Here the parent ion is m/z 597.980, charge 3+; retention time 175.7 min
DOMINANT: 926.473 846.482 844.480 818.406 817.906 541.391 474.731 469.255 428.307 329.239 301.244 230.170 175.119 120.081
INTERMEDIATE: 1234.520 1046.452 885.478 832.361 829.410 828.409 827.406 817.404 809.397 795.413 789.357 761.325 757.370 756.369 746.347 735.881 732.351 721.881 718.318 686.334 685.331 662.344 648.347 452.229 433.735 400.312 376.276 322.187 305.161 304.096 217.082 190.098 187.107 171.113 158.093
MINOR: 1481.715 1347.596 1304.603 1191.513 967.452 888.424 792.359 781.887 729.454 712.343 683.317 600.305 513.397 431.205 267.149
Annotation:
y1 +R	175.119
y2 +F	322.187
y3 +F	469.255
y5 +SE	685.331
y6 +A	756.369
y7 +A	827.406
y8 +V	926.473
y13(2+)	732.351
b1 +[TMT6plex]-V	329.239
b2 +V	428.307
b3 +I	541.391
b5 +GM	729.454
y1-NH3	158.093
y2-NH3	305.161
y3-NH3	452.229
y7-H2O	809.397
y9-NH3	1046.452
y11-NH3	1234.520
y12-NH3	1347.596
a1	301.244
a2	400.312
a3	513.397
int IG	171.113
int SE	217.082
imm(F)	120.081
intact tag	230.170
Sequence: [TMT6plex]-VVIGMDVAASEFFR and a sodium ion in place of a proton (+21.982 Da), position not fixed by the fragments
Chance of being right: 90%
Protein match: Alpha-enolase (ENO1, P06733) | Position in protein: 240-253 | Protein's organism: Homo sapiens | Neutral mass: 1790.918 Da

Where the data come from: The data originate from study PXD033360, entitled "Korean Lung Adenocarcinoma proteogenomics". Taxonomy: Homo sapiens. Conditions of this sample: material: lung tissue; clinical group: never-smoker lung adenocarcinoma without EGFR or ALK alteration; extract: tryptic peptides, high-pH reversed-phase fraction, global proteome; fraction: 14. Enzymatic digestion was performed using trypsin. The mass spectrometer used was Q Exactive, with HCD as the fragmentation method.